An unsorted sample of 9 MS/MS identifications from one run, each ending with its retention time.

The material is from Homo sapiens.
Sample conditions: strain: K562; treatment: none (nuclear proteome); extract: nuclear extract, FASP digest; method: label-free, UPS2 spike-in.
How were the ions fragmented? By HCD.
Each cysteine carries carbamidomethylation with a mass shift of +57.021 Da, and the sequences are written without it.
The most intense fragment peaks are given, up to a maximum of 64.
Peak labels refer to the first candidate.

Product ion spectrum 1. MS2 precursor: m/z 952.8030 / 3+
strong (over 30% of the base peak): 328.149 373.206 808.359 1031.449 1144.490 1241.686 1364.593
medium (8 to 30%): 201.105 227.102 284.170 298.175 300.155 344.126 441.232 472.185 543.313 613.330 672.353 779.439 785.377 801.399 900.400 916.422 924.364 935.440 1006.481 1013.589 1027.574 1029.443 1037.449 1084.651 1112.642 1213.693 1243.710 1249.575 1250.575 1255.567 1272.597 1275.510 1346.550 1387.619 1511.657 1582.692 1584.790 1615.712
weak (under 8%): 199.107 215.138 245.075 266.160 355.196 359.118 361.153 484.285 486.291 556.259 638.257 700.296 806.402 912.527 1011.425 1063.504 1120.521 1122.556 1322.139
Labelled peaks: 199.107: EP-28 internal, 215.138: b2, 227.102: EP internal, 245.075: DE internal, 298.175: b3-18, 300.155: EGL internal, 344.126: PMD internal, 355.196: y3-18, 373.206: y3, 472.185: PMDQ internal, 486.291: y4, 543.313: y5, 672.353: y6, 700.296: PMDQLD internal, 801.399: y7, 808.359: y14^2, 912.527: b8, 916.422: y8, 1031.449: y9, 1084.651: a10, 1112.642: b10, 1213.693: a11, 1241.686: b11, 1255.567: y11-17, 1272.597: y11, 1387.619: y12, 1615.712: y14
Peptide: LTTFPRPVTVEPMDQLDDEEGLPEK
Estimated confidence: 99%
Elution time: 168.4 minutes

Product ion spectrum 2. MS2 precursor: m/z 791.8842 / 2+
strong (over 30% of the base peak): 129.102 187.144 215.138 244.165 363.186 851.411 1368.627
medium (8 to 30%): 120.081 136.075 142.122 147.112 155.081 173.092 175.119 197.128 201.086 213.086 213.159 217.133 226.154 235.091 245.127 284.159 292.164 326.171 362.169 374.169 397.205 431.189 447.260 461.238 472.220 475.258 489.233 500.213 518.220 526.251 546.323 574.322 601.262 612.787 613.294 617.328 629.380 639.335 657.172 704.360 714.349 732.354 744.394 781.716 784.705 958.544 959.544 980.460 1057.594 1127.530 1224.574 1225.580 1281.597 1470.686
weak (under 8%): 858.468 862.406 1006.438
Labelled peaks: 120.081: immonium F, 136.075: immonium Y, 187.144: a2, 197.128: b2-18, 215.138: b2, 235.091: y2, 284.159: b3-18, 326.171: PDL internal, 363.186: y3, 374.169: PFE internal, 431.189: GPFE internal, 489.233: PDLY internal, 526.251: y4, 612.787: y10^2, 613.294: y10^2+i, 617.328: PDLYK internal, 639.335: y5, 704.360: a7, 714.349: b7-18, 732.354: b7, 851.411: y7, 980.460: y8, 1127.530: y9, 1224.574: y10, 1225.580: y10+i, 1281.597: y11, 1368.627: y12
Peptide: ITSGPFEPDLYKSE
Estimated confidence: 99%
Elution time: 130.0 minutes

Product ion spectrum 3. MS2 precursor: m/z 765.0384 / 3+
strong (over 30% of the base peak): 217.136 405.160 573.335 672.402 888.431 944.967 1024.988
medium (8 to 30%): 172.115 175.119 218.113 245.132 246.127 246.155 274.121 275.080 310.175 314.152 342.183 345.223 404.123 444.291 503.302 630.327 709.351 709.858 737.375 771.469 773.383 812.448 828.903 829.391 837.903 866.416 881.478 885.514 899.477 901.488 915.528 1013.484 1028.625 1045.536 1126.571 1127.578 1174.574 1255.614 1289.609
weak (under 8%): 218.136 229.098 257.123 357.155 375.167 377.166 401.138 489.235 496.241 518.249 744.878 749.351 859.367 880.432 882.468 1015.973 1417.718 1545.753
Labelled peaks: 175.119: y1, 217.136: a2, 245.132: b2, 246.127: LC-28 internal, 246.155: y2, 274.121: LC internal, 275.080: CN internal, 345.223: y3, 375.167: CLT internal, 377.166: a3, 404.123: ECN internal, 405.160: b3, 444.291: y4, 518.249: b4, 573.335: y5, 672.402: y6, 709.351: y12^2, 709.858: y12^2+i, 744.878: y13^2, 771.469: y7, 773.383: y14^2, 828.903: y15-18^2, 829.391: y15-17^2, 837.903: y15^2, 885.514: y8, 888.431: y16^2, 944.967: y17^2, 1015.973: b18-17^2, 1024.988: y18^2, 1045.536: y9, 1174.574: y10, 1289.609: y11, 1417.718: y12, 1545.753: y14
Peptide: MLCLTEGAKDECNVVEVVAR
Estimated confidence: 99%
Elution time: 153.5 minutes

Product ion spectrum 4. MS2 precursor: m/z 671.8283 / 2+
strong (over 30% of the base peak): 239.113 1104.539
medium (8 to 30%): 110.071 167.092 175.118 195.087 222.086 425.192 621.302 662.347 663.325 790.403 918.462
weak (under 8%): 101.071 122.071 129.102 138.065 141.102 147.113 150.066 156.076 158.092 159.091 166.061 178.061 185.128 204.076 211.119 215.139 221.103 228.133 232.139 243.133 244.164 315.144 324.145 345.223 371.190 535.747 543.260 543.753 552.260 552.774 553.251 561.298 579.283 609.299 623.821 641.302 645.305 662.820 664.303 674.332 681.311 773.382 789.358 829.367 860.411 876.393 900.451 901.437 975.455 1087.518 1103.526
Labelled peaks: 101.071: immonium Q, 110.071: immonium H, 158.092: y1-17, 159.091: immonium W, 175.118: y1, 211.119: a2, 215.139: EL-28 internal, 221.103: b2-18, 232.139: y2, 239.113: b2, 243.133: EL internal, 315.144: WQ internal, 324.145: HW internal, 345.223: y3, 425.192: b3, 552.774: y9^2, 553.251: b4, 561.298: y5, 621.302: y10^2, 662.347: y6, 662.820: precursor-18^2, 663.325: precursor-18^2+i, 681.311: b5, 773.382: y7-17, 790.403: y7, 900.451: y8-18, 901.437: y8-17, 918.462: y8, 1087.518: y9-17, 1104.539: y9
Peptide: THWQQTSELGR
Estimated confidence: 99%
Elution time: 51.9 minutes

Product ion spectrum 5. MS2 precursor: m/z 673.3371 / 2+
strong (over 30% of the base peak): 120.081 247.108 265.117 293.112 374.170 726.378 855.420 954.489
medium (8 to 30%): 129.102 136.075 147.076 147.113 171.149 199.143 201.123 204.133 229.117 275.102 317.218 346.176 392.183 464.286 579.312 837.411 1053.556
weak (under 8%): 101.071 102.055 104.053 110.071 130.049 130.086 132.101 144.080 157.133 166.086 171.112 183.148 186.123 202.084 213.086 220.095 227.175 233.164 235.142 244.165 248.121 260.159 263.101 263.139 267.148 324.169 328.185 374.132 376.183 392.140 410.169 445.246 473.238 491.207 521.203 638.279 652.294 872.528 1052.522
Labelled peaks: 102.055: a1, 120.081: immonium F, 129.102: y1-18, 130.086: y1-17, 136.075: immonium Y, 147.113: y1, 171.112: LG internal, 171.149: VV-28 internal, 186.123: y2-18, 199.143: VV internal, 201.123: VE-28 internal, 204.133: y2, 229.117: VE internal, 235.142: YV-28 internal, 263.101: FD internal, 263.139: YV internal, 265.117: a2, 275.102: b2-18, 293.112: b2, 317.218: y3, 328.185: VVE internal, 374.170: b3-18, 376.183: VEF internal, 392.183: b3, 410.169: FDF internal, 464.286: y4, 473.238: b4-18, 579.312: y5, 726.378: y6, 837.411: y7-18, 855.420: y7, 954.489: y8, 1053.556: y9
Peptide: EYVVEFDFLGK
Estimated confidence: 99%
Elution time: 192.0 minutes

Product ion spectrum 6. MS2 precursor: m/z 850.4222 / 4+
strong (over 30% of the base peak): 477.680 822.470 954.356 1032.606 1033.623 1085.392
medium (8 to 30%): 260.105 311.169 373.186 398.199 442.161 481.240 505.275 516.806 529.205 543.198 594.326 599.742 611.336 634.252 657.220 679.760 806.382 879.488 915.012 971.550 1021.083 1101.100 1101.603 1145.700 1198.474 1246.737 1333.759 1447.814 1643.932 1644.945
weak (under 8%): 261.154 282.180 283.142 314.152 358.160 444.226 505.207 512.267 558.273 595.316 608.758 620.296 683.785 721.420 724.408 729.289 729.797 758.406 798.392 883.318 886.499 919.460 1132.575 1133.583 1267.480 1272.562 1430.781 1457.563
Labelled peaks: 260.105: CV internal, 311.169: NPV internal, 373.186: ICV internal, 398.199: PVNS internal, 442.161: b7^2, 444.226: CVIA internal, 477.680: b8^2, 512.267: PITAE internal, 516.806: y9^2, 543.198: b9^2, 599.742: b10^2, 611.336: PITAEV internal, 657.220: b5, 679.760: b11^2, 721.420: y6, 724.408: y13^2, 729.289: b12^2, 729.797: b12^2+i, 822.470: y7, 879.488: y16^2, 883.318: b7, 915.012: y17^2, 954.356: b8, 971.550: y18^2, 1021.083: y19^2, 1032.606: y9, 1085.392: b9, 1101.100: y20^2, 1101.603: y20^2+i, 1198.474: b10, 1246.737: y11, 1333.759: y12, 1430.781: y13-17, 1447.814: y13, 1457.563: b12, 1643.932: y15, 1644.945: y15+i
Peptide: CAQHCPEAMICVIANPVNSTIPITAEVFKK
Estimated confidence: 99%
Elution time: 210.4 minutes

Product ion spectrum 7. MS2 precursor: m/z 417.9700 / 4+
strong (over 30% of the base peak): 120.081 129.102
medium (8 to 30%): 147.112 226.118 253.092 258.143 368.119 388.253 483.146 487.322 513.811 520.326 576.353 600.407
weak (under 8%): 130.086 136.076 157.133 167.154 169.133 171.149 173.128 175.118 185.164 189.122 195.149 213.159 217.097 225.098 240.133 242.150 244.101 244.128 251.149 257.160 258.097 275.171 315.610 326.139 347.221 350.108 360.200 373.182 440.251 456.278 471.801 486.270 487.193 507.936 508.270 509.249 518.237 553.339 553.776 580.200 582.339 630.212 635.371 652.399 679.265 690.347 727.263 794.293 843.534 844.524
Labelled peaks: 120.081: immonium F, 129.102: y1-18, 130.086: y1-17, 147.112: y1, 185.164: IV-28 internal, 213.159: IV internal, 225.098: DH-28 internal, 242.150: LQ internal, 244.128: DK internal, 253.092: DH internal, 257.160: y2-18, 258.097: b4^2, 258.143: y2-17, 275.171: y2, 315.610: b5^2, 347.221: y9^3, 368.119: DDH internal, 388.253: y3, 440.251: PVDK internal, 456.278: VDKI internal, 471.801: y8^2, 483.146: DDHD internal, 487.322: y4, 507.936: y13^3, 508.270: y13^3+i, 520.326: y9^2, 600.407: y5, 630.212: b5, 652.399: PVDKIV internal, 727.263: b6, 843.534: y7
Peptide: FDDHDPVDKIVLQK
Estimated confidence: 99%
Elution time: 110.4 minutes

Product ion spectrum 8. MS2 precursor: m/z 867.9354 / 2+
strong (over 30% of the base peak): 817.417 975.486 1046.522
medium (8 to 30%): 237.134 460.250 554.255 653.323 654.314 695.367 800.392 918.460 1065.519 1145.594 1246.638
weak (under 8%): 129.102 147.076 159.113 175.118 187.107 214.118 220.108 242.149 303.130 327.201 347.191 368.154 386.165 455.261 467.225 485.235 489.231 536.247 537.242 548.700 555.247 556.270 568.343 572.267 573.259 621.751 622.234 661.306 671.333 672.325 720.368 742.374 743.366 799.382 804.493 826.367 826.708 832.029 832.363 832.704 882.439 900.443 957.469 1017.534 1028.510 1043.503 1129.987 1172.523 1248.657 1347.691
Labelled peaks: 159.113: a2, 175.118: y1, 187.107: b2, 303.130: SNT internal, 460.250: y4, 489.231: b5, 572.267: b6-18, 573.259: b6-17, 671.333: b7-18, 672.325: b7-17, 720.368: y6, 742.374: b8-18, 743.366: b8-17, 799.382: b9-18, 800.392: b9-17, 817.417: b9, 900.443: b10-18, 918.460: b10, 957.469: y9-18, 975.486: y9, 1028.510: y10-18, 1046.522: y10, 1145.594: y11, 1246.638: y12, 1347.691: y13
Peptide: SVSNTTVAGTPPYPTSR
Estimated confidence: 99%
Elution time: 82.7 minutes

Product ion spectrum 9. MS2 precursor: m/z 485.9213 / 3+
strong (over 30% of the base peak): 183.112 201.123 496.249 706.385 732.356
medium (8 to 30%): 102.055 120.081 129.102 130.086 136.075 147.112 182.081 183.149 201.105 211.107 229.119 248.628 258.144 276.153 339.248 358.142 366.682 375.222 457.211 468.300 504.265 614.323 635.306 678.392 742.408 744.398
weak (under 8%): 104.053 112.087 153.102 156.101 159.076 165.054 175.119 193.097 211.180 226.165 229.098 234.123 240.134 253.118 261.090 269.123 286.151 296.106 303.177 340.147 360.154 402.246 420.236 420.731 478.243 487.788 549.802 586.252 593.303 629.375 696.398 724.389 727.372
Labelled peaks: 102.055: a1, 104.053: immonium M, 112.087: immonium R-17, 129.102: y1-18, 130.086: y1-17, 147.112: y1, 201.105: PM-28 internal, 201.123: a2, 211.107: b2-18, 229.098: PM internal, 229.119: b2, 248.628: b4-18^2, 258.144: y2-18, 261.090: ME internal, 276.153: y2, 286.151: ER internal, 340.147: b3-18, 358.142: PME internal, 366.682: y6^2, 375.222: y3, 457.211: PMEV internal, 496.249: b4-18, 504.265: y4, 549.802: y9^2, 586.252: PMEVE internal, 593.303: b5-18, 614.323: y10^2, 635.306: y5, 696.398: a6, 706.385: b6-18, 724.389: b6, 732.356: y6
Peptide: EVERPLPMEVEK
Estimated confidence: 99%
Elution time: 83.7 minutes